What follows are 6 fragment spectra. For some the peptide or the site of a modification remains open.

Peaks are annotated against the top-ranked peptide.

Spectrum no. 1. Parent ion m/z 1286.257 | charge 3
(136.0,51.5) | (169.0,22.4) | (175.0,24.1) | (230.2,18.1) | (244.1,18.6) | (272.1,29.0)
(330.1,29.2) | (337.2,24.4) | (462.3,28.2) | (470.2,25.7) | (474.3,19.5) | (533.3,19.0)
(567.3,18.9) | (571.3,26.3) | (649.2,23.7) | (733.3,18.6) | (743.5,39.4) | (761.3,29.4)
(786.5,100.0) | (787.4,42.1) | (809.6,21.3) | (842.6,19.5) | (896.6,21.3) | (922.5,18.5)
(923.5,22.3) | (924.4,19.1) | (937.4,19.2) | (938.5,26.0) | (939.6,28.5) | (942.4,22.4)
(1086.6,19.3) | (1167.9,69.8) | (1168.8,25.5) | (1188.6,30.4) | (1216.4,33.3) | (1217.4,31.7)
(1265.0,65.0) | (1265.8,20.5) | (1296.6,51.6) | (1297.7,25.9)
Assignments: no ion series assigned
Assignment: unidentified

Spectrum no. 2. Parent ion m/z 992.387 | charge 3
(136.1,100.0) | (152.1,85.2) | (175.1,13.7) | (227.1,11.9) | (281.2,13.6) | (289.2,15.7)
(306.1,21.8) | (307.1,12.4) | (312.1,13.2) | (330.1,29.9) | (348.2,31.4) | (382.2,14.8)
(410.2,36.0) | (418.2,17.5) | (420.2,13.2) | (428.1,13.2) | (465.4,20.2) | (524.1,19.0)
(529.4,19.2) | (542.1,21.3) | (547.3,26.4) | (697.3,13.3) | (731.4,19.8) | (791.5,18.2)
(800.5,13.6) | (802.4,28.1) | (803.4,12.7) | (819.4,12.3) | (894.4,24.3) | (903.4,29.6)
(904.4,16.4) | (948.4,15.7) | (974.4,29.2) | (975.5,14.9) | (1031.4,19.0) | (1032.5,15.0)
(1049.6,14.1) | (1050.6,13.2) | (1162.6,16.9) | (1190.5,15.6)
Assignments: 175.1: y1; 289.2: y2; 418.2: y3; 547.3: y4; 227.1: b2; 731.4: y6-H3PO4; 974.4: y9-H3PO4; 1190.5: y11-H3PO4; 819.4: b8-H3PO4; 410.2: b8-H3PO4^2; 948.4: b9-H3PO4; 1049.6: b10-H3PO4; 1162.6: b11-H3PO4; 802.4: b7 or y7-H3PO4; 903.4: y8-H3PO4 or b18-H3PO4^2; 975.5: y9-H3PO4 13C
Assignment: EPAS[Phospho]SIHDETLPGGSESEATAS[Phospho]DEENR
Reliability: 0.30
Alternative assignments: EPASS[Phospho]IHDETLPGGSESEATAS[Phospho]DEENR (prob. 0.25); EPASSIHDET[Phospho]LPGGSESEATAS[Phospho]DEENR (prob. 0.20); EPASSIHDETLPGGS[Phospho]ESEATAS[Phospho]DEENR (prob. 0.10)
Taxon: Mus musculus

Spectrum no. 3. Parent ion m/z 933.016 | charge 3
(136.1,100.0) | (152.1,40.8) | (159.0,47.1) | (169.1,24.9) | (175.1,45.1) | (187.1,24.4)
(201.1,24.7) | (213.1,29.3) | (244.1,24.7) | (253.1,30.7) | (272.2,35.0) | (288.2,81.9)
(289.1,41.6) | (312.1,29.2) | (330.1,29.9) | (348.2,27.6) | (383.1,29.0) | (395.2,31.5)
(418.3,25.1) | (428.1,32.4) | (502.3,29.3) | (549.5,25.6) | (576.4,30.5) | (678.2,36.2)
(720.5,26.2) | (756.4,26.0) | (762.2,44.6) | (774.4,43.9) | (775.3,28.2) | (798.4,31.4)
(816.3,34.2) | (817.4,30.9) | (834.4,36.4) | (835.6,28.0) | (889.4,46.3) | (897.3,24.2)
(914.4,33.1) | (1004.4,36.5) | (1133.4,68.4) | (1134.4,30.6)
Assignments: no ion series assigned
Assignment: no reliable match

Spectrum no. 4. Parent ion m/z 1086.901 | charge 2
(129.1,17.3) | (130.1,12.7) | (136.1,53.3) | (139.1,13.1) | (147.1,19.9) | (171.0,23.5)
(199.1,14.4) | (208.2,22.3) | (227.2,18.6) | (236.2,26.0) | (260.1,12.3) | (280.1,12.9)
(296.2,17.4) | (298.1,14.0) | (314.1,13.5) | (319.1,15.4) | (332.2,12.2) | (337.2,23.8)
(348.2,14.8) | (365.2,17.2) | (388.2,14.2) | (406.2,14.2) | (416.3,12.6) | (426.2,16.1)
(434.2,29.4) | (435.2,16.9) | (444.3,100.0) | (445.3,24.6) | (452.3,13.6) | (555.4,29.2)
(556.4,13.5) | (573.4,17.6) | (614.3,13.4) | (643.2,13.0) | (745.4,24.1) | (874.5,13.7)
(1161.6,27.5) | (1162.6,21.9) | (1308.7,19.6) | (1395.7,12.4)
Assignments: no ion series assigned
Assignment: no peptide assigned

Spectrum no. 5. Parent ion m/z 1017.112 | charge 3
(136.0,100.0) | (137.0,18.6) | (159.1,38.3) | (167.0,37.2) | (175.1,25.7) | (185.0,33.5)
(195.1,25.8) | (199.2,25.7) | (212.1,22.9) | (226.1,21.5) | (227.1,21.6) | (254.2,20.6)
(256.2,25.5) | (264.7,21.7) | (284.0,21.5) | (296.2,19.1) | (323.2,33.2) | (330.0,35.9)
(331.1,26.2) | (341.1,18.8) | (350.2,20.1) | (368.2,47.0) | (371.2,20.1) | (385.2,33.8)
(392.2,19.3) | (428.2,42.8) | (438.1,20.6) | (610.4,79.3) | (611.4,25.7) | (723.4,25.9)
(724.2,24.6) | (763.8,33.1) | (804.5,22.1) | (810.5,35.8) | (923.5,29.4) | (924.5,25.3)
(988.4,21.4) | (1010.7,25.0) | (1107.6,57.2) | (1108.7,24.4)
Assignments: no ion series assigned
Assignment: no confident match

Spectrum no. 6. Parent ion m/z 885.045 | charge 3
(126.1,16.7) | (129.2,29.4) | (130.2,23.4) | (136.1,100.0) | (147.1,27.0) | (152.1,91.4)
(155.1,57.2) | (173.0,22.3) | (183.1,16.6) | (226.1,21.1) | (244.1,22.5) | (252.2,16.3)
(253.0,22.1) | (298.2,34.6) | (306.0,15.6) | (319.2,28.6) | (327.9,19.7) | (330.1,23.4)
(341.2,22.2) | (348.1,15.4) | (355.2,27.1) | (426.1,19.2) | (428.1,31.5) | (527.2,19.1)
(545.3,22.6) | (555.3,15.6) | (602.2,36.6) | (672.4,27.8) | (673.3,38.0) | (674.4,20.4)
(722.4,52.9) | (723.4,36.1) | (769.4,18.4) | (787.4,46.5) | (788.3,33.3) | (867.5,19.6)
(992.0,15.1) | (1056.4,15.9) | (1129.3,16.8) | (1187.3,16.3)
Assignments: no ion series assigned
Assignment: unidentified

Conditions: Organism(s): Mus musculus. What were the spectra measured on? Orbitrap Fusion Lumos. MS2 resolution: low (0.5 m/z tolerance).